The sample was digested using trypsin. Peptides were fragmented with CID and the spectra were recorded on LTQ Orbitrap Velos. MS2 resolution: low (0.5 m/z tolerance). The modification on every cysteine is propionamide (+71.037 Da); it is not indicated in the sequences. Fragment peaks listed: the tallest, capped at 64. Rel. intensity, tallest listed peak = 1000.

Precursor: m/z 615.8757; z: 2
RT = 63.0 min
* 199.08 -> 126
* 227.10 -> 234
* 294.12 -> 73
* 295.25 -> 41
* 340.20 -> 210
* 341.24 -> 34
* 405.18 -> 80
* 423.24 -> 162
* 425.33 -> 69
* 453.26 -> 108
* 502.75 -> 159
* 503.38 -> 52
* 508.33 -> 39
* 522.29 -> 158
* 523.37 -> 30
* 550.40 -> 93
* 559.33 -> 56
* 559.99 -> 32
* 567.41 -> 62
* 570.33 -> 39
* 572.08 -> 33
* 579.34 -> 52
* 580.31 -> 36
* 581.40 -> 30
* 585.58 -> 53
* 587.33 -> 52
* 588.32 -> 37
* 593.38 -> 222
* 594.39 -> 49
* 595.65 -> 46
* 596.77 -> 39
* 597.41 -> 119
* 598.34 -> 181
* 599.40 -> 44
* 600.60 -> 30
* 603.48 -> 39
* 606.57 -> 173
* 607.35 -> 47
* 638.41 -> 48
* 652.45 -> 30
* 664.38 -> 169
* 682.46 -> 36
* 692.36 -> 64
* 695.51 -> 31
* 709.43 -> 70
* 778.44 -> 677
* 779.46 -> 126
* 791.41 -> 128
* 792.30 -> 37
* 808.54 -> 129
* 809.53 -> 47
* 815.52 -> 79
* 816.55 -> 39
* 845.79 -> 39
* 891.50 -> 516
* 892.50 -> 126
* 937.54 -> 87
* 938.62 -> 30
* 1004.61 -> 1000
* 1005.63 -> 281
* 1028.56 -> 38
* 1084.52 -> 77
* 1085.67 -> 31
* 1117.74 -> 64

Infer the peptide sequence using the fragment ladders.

The 2+ precursor ion, m/z 615.8757, has neutral mass 1229.737 Da.

y ions in order from the C-terminus, measured from water plus a proton (19.018):
y2 294.12: +275.10 = a gap consistent with C(+71.04) + T, or F + K/Q, or K/Q + M(+15.99)
y3 423.24: +129.12 = E
y4 522.29: +99.05 = V
y5 593.38: +71.09 = A
y6 664.38: +71.00 = A
y7 778.44: +114.06 = N
y8 891.50: +113.06 = L/I
y9 1004.61: +113.11 = L/I
y10 1117.74: +113.13 = L/I
Beyond the last y ion, up to the whole peptide (MH+): 113.00 = L/I

b ions, from the N-terminus, starting at a proton (1.007):
b2 227.10: +226.09 = a gap consistent with E + P, or L/I + L/I
b3 340.20: +113.10 = L/I
b4 453.26: +113.06 = L/I
b5 567.41: +114.15 = N
b6 638.41: +71.00 = A
b7 709.43: +71.02 = A
b8 808.54: +99.11 = V
b9 937.54: +129.00 = E
b10 1084.52: +146.98 = F
Last b ion to whole peptide (MH+, less water): 128.21 = K/Q

For the matched peptide, ILLLNAAVEFK, the calculated mass is 1229.738 Da. Caveat: nothing in these steps tells L from I or K from Q.

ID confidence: confident
Peak labels:
* 199.08 = a2
* 227.10 = b2
* 294.12 = y2
* 340.20 = b3
* 405.18 = y3-H2O
* 423.24 = y3
* 425.33 = a4
* 453.26 = b4
* 502.75 = y9^2
* 522.29 = y4
* 523.37 = y4 13C
* 550.40 = b5-NH3
* 559.33 = y10^2
* 567.41 = b5
* 593.38 = y5
* 594.39 = y5 13C
* 638.41 = b6
* 664.38 = y6
* 692.36 = b7-NH3
* 709.43 = b7
* 778.44 = y7
* 779.46 = y7 13C
* 808.54 = b8
* 809.53 = b8 13C
* 891.50 = y8
* 892.50 = y8 13C
* 937.54 = b9
* 938.62 = b9 13C
* 1004.61 = y9
* 1005.63 = y9 13C
* 1084.52 = b10
* 1085.67 = b10 13C
* 1117.74 = y10